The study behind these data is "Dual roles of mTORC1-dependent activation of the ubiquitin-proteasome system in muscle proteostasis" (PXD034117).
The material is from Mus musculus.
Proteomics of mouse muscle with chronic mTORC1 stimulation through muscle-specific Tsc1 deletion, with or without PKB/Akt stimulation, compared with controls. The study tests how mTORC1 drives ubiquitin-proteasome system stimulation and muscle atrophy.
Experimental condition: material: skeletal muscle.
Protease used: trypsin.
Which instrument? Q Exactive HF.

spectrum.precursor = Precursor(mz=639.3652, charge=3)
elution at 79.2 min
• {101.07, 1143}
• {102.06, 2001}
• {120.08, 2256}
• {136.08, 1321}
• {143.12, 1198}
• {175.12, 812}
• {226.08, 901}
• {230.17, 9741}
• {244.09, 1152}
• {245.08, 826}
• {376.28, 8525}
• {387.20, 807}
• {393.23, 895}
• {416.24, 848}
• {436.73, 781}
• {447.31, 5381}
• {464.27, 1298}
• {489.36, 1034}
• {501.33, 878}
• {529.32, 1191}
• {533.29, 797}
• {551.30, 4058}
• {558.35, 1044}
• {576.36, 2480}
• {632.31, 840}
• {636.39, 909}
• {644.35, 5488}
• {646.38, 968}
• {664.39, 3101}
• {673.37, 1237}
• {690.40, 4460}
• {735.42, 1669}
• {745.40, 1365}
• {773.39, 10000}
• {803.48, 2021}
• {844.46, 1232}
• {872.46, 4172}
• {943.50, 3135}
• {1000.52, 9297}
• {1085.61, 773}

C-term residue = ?
K, that is, lysine.

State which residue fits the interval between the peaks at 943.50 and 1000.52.
A difference of 57.02 is observed; it matches glycine (G), residue mass 57.02.

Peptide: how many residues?
A total of 14 residues.

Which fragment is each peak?
102.06 -> imm(E), 226.08 -> int. NE-H2O, 230.17 -> whole tag, 244.09 -> int. NE, 245.08 -> int. DE, 376.28 -> y1, 416.24 -> b2, 447.31 -> y2, 501.33 -> a3, 529.32 -> b3, 558.35 -> y3-H2O, 576.36 -> y3, 644.35 -> b4, 673.37 -> y4-NH3, 690.40 -> y4, 745.40 -> a5, 773.39 -> b5, 803.48 -> y5, 844.46 -> a6, 872.46 -> b6, 943.50 -> b7, 1000.52 -> b8

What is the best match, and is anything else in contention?
[+229.1629]-EGLDEVAGIINEAK[+229.1629]
Probability correct: 99%
Alternative assignments: nothing close

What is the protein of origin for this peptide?
Cytoskeleton-associated protein 5 (Ckap5, A2AGT5), residues 879 to 892.

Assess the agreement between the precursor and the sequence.
With a calculated m/z of 639.3629, the error comes to +3.6 ppm.

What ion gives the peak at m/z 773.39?
The ion b5 gives the peak at m/z 773.39; it corresponds to the first 5 residues (EGLDE), charge 1+.